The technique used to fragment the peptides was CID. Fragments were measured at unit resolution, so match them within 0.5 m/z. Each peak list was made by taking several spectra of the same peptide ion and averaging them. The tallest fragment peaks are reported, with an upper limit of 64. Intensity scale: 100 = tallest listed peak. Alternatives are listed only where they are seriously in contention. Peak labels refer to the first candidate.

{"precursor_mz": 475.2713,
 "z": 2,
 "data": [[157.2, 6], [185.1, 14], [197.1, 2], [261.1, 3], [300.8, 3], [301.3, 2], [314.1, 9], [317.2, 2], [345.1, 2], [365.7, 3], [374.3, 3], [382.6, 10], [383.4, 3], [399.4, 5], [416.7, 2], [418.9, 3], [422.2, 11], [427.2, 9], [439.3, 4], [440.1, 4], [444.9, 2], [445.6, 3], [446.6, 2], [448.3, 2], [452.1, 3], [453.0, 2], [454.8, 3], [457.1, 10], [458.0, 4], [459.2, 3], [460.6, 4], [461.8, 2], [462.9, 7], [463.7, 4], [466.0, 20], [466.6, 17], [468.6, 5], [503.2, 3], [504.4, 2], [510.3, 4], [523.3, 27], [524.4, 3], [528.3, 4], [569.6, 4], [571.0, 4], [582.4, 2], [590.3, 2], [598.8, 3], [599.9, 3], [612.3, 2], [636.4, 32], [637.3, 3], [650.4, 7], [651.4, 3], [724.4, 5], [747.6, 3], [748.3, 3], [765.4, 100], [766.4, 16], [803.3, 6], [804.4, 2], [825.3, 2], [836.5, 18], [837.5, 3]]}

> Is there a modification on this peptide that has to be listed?
None to report.

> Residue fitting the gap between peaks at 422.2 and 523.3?
For a gap of 101.1, the match is threonine (T), with residue mass 101.0.

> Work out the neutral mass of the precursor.
Take the m/z, subtract 1.00728, multiply what remains by 2, and you get 948.528 Da.

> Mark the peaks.
422.2 = y3 +FQK, 523.3 = y4 +T, 636.4 = y5 +I, 765.4 = y6 +E, 836.5 = y7 +A, 185.1 = b2 +IA, 314.1 = b3 +E, 427.2 = b4 +I, 528.3 = b5 +T, 510.3 = b5-H2O, 157.2 = a2, 466.0 = precursor-H2O^2+, 524.4 = y4 13C, 637.3 = y5 13C, 766.4 = y6 13C, 837.5 = y7 13C

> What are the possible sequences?
IAEITFQK
Chance of being right: 0.99

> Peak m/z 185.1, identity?
m/z 185.1 is due to b2, that is, the first 2 residues (IA), charge 1+.

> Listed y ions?
y3, y4, y5, y6 and y7.